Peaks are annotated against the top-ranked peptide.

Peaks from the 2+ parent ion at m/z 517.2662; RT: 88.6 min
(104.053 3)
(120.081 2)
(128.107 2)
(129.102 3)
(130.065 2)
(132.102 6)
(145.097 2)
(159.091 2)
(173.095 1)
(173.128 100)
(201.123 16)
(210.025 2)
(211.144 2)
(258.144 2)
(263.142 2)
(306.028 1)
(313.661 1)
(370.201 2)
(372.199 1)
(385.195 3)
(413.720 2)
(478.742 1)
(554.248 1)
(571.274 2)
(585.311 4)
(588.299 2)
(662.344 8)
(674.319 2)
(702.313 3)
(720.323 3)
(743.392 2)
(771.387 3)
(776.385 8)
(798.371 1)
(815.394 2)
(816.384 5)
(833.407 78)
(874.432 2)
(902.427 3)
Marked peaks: 132.10 = y1 +L; 263.14 = y2 +M; 662.34 = y5 +GRW; 776.39 = y6 +N; 833.41 = y7 +G; 201.12 = b2 +SL; 258.14 = b3 +G; 585.31 = b6 +NGR; 771.39 = b7 +W; 902.43 = b8 +M; 588.30 = y4-NH3; 816.38 = y7-NH3; 173.13 = a2; 743.39 = a7; 874.43 = a8; 385.20 = int GNGR; 104.05 = immonium M; 159.09 = immonium W
Ranked matches:
1) SLGNGRWML (0.99)
Modifications: none
Formula: C45H72N14O12S
Share of listed intensity explained: 87%
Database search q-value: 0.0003
From protein: 2',3'-cyclic-nucleotide 3'-phosphodiesterase (CNP, P09543)
Organism: Homo sapiens
Observed mass: 1032.518 Da
Stretches of unproven order: S1-L2, G5-R6

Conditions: Organism of origin: Homo sapiens. The sample: material: prefrontal cortex, sarkosyl-insoluble filament extract; clinical group: FTLD-TDP type C; extract: sarkosyl-insoluble, chymotrypsin digest; fraction: 1. Proteins were cut into peptides with chymotrypsin. Instrument = Q Exactive Plus; fragmentation = HCD.